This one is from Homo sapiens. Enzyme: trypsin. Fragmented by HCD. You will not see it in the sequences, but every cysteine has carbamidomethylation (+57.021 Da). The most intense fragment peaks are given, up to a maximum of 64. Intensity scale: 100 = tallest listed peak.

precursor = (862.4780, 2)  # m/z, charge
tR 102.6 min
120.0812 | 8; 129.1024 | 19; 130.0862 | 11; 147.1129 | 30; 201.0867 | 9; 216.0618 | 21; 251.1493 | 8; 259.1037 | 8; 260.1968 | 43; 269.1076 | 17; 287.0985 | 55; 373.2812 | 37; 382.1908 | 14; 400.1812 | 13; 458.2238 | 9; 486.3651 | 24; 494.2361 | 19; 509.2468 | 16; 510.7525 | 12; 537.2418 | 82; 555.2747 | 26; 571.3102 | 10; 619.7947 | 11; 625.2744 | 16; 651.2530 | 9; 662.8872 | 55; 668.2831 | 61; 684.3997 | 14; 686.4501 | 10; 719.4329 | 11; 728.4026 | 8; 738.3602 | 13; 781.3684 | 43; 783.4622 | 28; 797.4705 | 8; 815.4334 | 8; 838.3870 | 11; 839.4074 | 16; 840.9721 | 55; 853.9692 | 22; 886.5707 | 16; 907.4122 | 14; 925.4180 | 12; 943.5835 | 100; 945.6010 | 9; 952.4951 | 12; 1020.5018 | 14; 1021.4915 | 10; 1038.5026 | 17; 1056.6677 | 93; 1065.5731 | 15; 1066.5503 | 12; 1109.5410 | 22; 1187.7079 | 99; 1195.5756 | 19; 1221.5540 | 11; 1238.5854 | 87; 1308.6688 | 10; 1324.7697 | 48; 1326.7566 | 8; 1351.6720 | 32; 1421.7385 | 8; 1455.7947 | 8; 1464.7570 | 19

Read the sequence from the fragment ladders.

With a charge of 2+, the precursor at m/z 862.4780 amounts to 1722.941 Da as a neutral molecule.

y ladder, starting at 19.018 for water plus a proton, read from the C-terminus:
y1 147.1129: +128.0951 = K
y2 260.1968: +113.0839 = L/I
y3 373.2812: +113.0844 = L/I
y4 486.3651: +113.0839 = L/I
y6 686.4501: +200.0850 = a gap, perhaps A + E
y(n) 943.5835: +257.1334 = a gap, perhaps A + W, or E + K, or R + T
y(n) 1056.6677: +113.0842 = L/I
y(n) 1187.7079: +131.0402 = M
y(n) 1324.7697: +137.0618 = H
How far from the last y ion to MH+? 399.18 = an unread stretch

b series from the N-terminal end, starting value H+ (1.007):
b(n) 216.0618: +215.0545 = an unread stretch
b(n) 287.0985: +71.0367 = A
b(n) 400.1812: +113.0827 = L/I
b(n) 537.2418: +137.0606 = H
b(n) 668.2831: +131.0413 = M
b(n) 781.3684: +113.0853 = L/I
b(n) 838.3870: +57.0186 = G
b(n) 925.4180: +87.0310 = S
b(n) 1038.5026: +113.0846 = L/I
b(n) 1109.5410: +71.0384 = A
b(n) 1238.5854: +129.0444 = E
b(n) 1351.6720: +113.0866 = L/I
b(n) 1464.7570: +113.0850 = L/I
Gap between the last b ion and the whole peptide (MH+, less water): 241.18 = a gap, perhaps K + L/I

These singly charged ions give only part of the sequence: <215.0545>ALHMLGSLAELLLK. L is written for L/I.

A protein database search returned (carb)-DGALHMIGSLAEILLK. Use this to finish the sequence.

215.0545: (carb)-DG, 215.054 by calculation
Calculated mass 1722.934 Da; observed 1722.941 Da.

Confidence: confident
Marked peaks:
mz,ion
129.1024,y_1-18
130.0862,y_1-17
147.1129,y_1
201.0867,int AE
216.0618,b_2
251.1493,int LH
259.1037,a_3
260.1968,y_2
269.1076,int HM
287.0985,b_3
373.2812,y_3
382.1908,int LHM
400.1812,b_4
486.3651,y_4
509.2468,a_5
510.7525,b_10-18^2
537.2418,b_5
555.2747,b_11^2
619.7947,b_12^2
662.8872,y_12^2
668.2831,b_6
686.4501,y_6
719.4329,y_13^2
781.3684,b_7
783.4622,y_15^2
838.3870,b_8
853.9692,precursor-17^2
907.4122,b_9-18
925.4180,b_9
943.5835,y_9
1020.5018,b_10-18
1038.5026,b_10
1056.6677,y_10
1109.5410,b_11
1187.7079,y_11
1238.5854,b_12
1324.7697,y_12
1351.6720,b_13
1464.7570,b_14